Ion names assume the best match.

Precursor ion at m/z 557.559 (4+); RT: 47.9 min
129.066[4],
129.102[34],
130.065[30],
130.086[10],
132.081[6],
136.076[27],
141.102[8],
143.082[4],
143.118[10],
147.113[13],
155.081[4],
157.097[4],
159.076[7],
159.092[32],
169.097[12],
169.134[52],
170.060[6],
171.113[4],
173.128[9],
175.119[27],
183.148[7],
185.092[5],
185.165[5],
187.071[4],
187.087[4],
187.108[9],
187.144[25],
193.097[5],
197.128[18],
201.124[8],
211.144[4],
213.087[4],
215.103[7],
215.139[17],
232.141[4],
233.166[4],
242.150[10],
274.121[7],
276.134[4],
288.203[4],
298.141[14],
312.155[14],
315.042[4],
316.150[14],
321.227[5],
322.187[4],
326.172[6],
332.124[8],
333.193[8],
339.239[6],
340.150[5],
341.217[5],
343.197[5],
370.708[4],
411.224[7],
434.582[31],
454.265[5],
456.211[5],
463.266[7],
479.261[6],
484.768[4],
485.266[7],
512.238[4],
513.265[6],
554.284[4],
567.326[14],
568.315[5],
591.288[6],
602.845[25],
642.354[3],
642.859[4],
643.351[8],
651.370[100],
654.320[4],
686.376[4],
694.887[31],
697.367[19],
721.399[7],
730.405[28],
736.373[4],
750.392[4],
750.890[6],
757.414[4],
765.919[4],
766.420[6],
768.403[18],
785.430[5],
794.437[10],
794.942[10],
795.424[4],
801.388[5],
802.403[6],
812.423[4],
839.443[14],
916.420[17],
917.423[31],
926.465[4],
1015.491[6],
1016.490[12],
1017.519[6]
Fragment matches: 567.326 (y9^2+), 602.845 (y10^2+ +A), 651.370 (y11^2+ +P), 434.582 (y11^3+), 694.887 (y12^2+ +S), 730.405 (y13^2+ +A), 765.919 (y14^2+ +A), 794.437 (y15^2+ +G), 339.239 (b3 +KPI), 454.265 (b4 +D), 697.367 (b6 +WG), 768.403 (b7 +A), 839.443 (b8 +A), 926.465 (b9 +S), 642.859 (y11-NH3^2+), 686.376 (y12-NH3^2+), 721.399 (y13-H2O^2+), 757.414 (y14-NH3^2+), 785.430 (y15-H2O^2+), 321.227 (b3-H2O), 750.392 (b7-H2O), 411.224 (b8-H2O^2+), 326.172 (int PID), 159.092 (Imm-W), 766.420 (y14^2+ isotope), 794.942 (y15^2+ isotope)
Candidates, best first:
- KPIDWGAASPAVQSFRRIVE (prob. 0.90)
Elemental formula: C101H159N29O28 | Explained intensity: 37% | Backbone bonds with an ion: 9 of 19 | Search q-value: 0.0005 | Precursor neutral mass: 2226.207 Da | Order not shown by the fragments: K1-I3, V12-E20

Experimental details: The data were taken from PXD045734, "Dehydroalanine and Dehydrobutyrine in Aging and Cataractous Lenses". Organism of origin: Homo sapiens. Conditions of this sample: material: lens fiber cells; extract: urea-insoluble fraction; lens region: inner nucleus. Digested with trypsin. Recorded with HCD fragmentation (instrument: Q Exactive).